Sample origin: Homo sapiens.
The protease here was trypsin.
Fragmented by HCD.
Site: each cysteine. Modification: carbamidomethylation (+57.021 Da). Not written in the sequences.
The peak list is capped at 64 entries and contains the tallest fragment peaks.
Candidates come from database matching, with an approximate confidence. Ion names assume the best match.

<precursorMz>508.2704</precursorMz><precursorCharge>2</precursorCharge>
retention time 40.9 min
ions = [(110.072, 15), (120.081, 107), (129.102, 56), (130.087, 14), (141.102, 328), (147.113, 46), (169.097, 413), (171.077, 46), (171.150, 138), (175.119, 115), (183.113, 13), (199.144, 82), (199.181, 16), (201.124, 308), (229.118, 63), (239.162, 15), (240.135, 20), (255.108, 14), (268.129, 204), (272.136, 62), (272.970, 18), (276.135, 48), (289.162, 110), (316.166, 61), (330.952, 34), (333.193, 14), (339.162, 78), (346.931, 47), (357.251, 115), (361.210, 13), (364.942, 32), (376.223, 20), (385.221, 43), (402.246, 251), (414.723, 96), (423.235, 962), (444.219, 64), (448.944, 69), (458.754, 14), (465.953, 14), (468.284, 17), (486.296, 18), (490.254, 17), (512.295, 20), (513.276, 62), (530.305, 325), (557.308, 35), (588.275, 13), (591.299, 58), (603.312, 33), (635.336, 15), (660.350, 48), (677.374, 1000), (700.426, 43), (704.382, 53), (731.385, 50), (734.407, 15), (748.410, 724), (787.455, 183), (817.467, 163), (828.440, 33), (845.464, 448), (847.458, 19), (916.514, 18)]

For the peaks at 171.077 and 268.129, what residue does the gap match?
The residue matching the gap of 97.052 is proline (P), residue mass 97.053.

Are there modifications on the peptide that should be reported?
Yep: acetylation on the N-terminus.

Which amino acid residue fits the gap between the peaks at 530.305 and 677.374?
A gap of 147.069 fits phenylalanine (F), residue mass 147.068.

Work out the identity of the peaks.
175.119 is y1 +R, 289.162 is y2 +N, 402.246 is y3 +L, 530.305 is y4 +Q, 677.374 is y5 +F, 748.410 is y6 +A, 845.464 is y7 +P, 423.235 is y7++, 458.754 is y8++ +A, 171.077 is b2 +[+42.0106]-GA, 268.129 is b3 +P, 272.136 is y2-NH3, 385.221 is y3-NH3, 512.295 is y4-H2O, 513.276 is y4-NH3, 660.350 is y5-NH3, 731.385 is y6-NH3, 828.440 is y7-NH3, 414.723 is y7-NH3++, 240.135 is a3, 141.102 is int(AP-CO), 169.097 is int(AP), 276.135 is int(FQ), 316.166 is int(PAF), 557.308 is int(PAFQL), 120.081 is immonium F

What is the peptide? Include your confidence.
[+42.0106]-GAPAFQLNR
Chance of being right: 0.99

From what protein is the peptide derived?
PILR alpha-associated neural protein (PIANP, Q8IYJ0), residues 268 to 276.

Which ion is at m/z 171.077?
Ion b2 is the peak at m/z 171.077: the first 2 residues (GA), charge 1+.

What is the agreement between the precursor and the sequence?
The calculated value is m/z 508.2696, and the resulting error is +1.5 ppm.

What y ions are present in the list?
y1, y2, y3, y4, y5, y6, y7 and y8.